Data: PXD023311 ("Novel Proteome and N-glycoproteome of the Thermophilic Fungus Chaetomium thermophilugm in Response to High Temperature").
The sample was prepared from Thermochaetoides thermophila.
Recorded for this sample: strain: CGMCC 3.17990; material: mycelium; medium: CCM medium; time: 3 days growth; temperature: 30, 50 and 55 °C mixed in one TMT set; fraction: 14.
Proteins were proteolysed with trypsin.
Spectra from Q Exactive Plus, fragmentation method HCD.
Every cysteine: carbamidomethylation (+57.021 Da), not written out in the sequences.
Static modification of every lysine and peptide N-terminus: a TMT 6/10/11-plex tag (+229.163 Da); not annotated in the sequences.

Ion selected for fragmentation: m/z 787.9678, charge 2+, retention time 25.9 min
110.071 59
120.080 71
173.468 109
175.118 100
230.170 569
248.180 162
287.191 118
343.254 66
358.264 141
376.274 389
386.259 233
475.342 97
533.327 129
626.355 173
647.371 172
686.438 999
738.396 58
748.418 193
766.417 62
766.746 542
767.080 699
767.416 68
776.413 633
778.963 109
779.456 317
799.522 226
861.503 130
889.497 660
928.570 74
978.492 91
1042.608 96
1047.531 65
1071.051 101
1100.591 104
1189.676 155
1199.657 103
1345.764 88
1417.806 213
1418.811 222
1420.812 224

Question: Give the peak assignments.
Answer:
- 686.44: y4
- 889.50: b6
- 776.41: b5
- 230.17: whole tag
- 376.27: y1
- 779.46: parent-NH3++
- 386.26: b2
- 799.52: y5
- 748.42: a5
- 647.37: b4
- 1189.68: y8
- 358.26: a2
- 861.50: a6
- 533.33: b3
- 287.19: b1
- 778.96: parent-H2O++
- 1100.59: b8
- 1199.66: b9
- 475.34: y2
- 1042.61: y7
- 928.57: y6
- 120.08: imm. F

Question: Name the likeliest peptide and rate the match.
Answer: {"GVFNELPNVK": "99%"}

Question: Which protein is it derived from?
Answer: Large ribosomal subunit protein mL50 (CTHT_0044990, G0S991, Chaetomium thermophilum), residues 355 to 364.